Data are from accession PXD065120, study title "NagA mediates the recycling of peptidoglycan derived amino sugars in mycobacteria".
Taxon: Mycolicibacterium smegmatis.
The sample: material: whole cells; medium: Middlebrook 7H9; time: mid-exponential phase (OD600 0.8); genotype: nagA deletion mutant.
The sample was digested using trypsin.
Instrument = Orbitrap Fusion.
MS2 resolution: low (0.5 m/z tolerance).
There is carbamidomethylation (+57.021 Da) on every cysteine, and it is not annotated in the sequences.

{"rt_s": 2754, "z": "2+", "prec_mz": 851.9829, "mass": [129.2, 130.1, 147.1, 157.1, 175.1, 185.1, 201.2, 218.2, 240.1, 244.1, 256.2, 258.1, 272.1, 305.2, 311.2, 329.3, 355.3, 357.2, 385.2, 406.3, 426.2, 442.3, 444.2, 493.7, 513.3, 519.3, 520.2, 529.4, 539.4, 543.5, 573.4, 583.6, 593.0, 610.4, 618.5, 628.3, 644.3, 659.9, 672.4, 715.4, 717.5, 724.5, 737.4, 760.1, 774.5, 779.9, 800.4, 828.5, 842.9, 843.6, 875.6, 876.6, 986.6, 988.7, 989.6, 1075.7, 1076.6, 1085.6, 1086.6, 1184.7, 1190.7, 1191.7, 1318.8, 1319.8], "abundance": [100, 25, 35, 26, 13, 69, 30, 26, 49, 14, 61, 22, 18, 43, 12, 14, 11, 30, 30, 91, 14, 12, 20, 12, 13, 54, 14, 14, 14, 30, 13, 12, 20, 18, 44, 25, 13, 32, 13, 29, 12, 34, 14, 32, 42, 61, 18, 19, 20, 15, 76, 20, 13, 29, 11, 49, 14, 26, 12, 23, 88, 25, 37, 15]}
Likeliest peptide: LAAEKDSITGVVITSAK (prob. 99%)
Modified residues: none
Precursor mass error: -0.0 ppm
From protein: 3-hydroxyacyl-CoA dehydrogenase (MSMEG_5720, A0R465)
Location: 45-61
Species: Mycolicibacterium smegmatis
Stretches of unproven order: L1-A2
Fragment annotation: 129.2 [y1-H2O], 147.1 [y1], 157.1 [a2], 185.1 [b2], 201.2 [y2-NH3], 218.2 [y2], 256.2 [b3], 305.2 [y3], 357.2 [a4], 385.2 [b4], 406.3 [y4], 513.3 [b5], 519.3 [y5], 520.2 [y5 isotope], 543.5 [b11++], 593.0 [b12++], 610.4 [b6-H2O], 618.5 [y6], 628.3 [b6], 659.9 [y13++], 715.4 [b7], 717.5 [y7], 724.5 [y14++], 760.1 [y15++], 774.5 [y8], 800.4 [a8], 828.5 [b8], 842.9 [p-H2O++], 875.6 [y9], 876.6 [y9 isotope], 986.6 [b10], 988.7 [y10], 989.6 [y10 isotope], 1075.7 [y11], 1076.6 [y11 isotope], 1085.6 [b11], 1086.6 [b11 isotope], 1184.7 [b12], 1190.7 [y12], 1191.7 [y12 isotope], 1318.8 [y13], 1319.8 [y13 isotope]